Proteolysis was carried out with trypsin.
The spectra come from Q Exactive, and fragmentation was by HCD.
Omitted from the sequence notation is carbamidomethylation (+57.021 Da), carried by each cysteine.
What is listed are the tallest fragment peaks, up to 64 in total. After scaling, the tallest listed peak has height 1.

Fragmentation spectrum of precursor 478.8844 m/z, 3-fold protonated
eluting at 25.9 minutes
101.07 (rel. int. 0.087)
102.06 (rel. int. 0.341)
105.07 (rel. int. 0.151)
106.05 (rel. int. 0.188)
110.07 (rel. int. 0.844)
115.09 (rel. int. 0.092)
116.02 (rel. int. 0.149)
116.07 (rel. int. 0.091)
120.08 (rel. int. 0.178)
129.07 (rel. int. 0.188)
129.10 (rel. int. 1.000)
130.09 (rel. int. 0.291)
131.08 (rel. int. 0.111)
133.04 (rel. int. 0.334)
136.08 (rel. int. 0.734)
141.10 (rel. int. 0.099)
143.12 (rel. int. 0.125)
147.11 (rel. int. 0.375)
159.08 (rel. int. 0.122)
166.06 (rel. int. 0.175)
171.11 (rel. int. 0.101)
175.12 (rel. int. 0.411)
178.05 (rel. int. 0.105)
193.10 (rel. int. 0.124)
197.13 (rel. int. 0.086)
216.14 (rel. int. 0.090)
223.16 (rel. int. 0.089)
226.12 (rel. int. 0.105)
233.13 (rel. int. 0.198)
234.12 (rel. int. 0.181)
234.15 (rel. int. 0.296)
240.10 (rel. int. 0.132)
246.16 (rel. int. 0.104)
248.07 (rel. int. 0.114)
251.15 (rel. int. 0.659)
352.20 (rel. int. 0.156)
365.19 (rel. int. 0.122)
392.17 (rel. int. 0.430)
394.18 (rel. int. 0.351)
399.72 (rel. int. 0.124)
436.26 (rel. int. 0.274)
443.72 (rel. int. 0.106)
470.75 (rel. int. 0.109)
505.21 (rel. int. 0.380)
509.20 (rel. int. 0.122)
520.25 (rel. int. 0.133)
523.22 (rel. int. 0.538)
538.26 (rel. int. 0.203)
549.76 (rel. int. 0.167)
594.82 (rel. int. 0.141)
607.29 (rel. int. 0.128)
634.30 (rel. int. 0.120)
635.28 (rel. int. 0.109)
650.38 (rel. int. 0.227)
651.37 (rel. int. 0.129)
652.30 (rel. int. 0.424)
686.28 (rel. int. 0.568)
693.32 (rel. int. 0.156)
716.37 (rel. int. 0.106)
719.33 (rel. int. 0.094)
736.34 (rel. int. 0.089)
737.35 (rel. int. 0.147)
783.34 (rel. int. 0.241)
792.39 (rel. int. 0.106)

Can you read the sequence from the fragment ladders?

With m/z 478.8844 and charge 3+, the precursor has a neutral mass of 1433.631 Da.

The y series goes from the C-terminus, and its starting value is water plus a proton (19.018):
y1 147.11: +128.09 = K
y2 234.15: +87.04 = S
y3 394.18: +160.03 = C(+57.02)
y4 523.22: +129.04 = E
y5 686.28: +163.06 = Y
y6 783.34: +97.06 = P
What remains between the final y ion and the whole peptide (MH+)? 651.30 = an unresolved gap

b ions read from the N-terminal end; the starting point is a proton (1.007):
b2 251.15: +250.14 = a gap (could be H + L/I, in either order)
b3 352.20: +101.05 = T
b(n) 538.26: +186.06 = a gap (could be W, or A + D, or E + G, in either order)
b(n) 652.30: +114.04 = N

Reading, N- to C-terminus: (250.14 Da)T(186.06 Da)NPYECSK (unresolved stretches are given as masses).

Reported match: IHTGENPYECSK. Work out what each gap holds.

- IH: calculated 250.143, observed 250.14
- GE: calculated 186.064, observed 186.06
Its calculated mass is 1433.625 Da, and the precursor gives 1433.631.

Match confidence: secure, 99%
Annotated peaks: [(147.11, "y1"), (234.15, "y2"), (394.18, "y3"), (523.22, "y4"), (686.28, "y5"), (783.34, "y6"), (392.17, "y6²⁺"), (251.15, "b2"), (352.20, "b3"), (538.26, "b5"), (652.30, "b6"), (129.10, "y1-H2O"), (130.09, "y1-NH3"), (216.14, "y2-H2O"), (505.21, "y4-H2O"), (520.25, "b5-H2O"), (634.30, "b6-H2O"), (635.28, "b6-NH3"), (223.16, "a2"), (131.08, "int TG-CO"), (159.08, "int TG"), (248.07, "int CS"), (102.06, "immonium E"), (110.07, "immonium H"), (133.04, "immonium C(cam)"), (136.08, "immonium Y")]